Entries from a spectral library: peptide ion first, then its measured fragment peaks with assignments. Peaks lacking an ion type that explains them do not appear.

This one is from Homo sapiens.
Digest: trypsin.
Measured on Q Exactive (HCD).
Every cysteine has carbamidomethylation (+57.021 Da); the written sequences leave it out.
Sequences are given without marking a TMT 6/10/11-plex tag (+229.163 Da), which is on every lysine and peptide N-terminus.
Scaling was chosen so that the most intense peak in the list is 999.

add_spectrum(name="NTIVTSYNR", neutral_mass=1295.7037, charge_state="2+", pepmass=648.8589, x=[136.076, 158.092, 175.119, 230.170, 272.135, 278.113, 289.161, 316.218, 344.213, 417.265, 445.260, 452.226, 530.350, 539.256, 540.335, 558.345, 629.416, 639.852, 640.299, 640.349, 657.412, 722.348, 739.370, 740.451, 758.460, 827.480, 845.491, 852.456, 953.505], intensity=[365, 149, 629, 999, 285, 41, 118, 183, 346, 137, 514, 38, 131, 121, 99, 697, 45, 171, 164, 171, 438, 43, 226, 121, 253, 291, 208, 206, 188], assignment=["imm Y", "y(1)-NH3", "y(1)", "intact tag", "y(2)-NH3", "int YN", "y(2)", "a(1)", "b(1)", "a(2)", "b(2)", "y(3)", "a(3)", "y(4)", "b(3)-H2O", "b(3)", "a(4)", "prec-H2O++", "y(5)", "prec-NH3++", "b(4)", "y(6)-NH3", "y(6)", "b(5)-H2O", "b(5)", "b(6)-H2O", "b(6)", "y(7)", "y(8)"])
Conf.: 0.99

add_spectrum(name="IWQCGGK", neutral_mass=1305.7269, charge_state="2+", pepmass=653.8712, x=[159.091, 230.170, 315.145, 315.259, 343.254, 376.275, 433.297, 490.318, 501.340, 529.332, 629.397, 645.356, 650.348, 657.392, 761.382, 778.408, 789.426, 817.425, 964.486], intensity=[60, 999, 16, 412, 445, 98, 75, 176, 41, 160, 47, 16, 289, 149, 144, 141, 45, 46, 366], assignment=["imm W", "intact tag", "int WQ", "a(1)", "b(1)", "y(1)", "y(2)", "y(3)", "a(2)", "b(2)", "a(3)", "prec-NH3++", "y(4)", "b(3)", "y(5)-NH3", "y(5)", "a(4)", "b(4)", "y(6)"])
Conf.: 0.99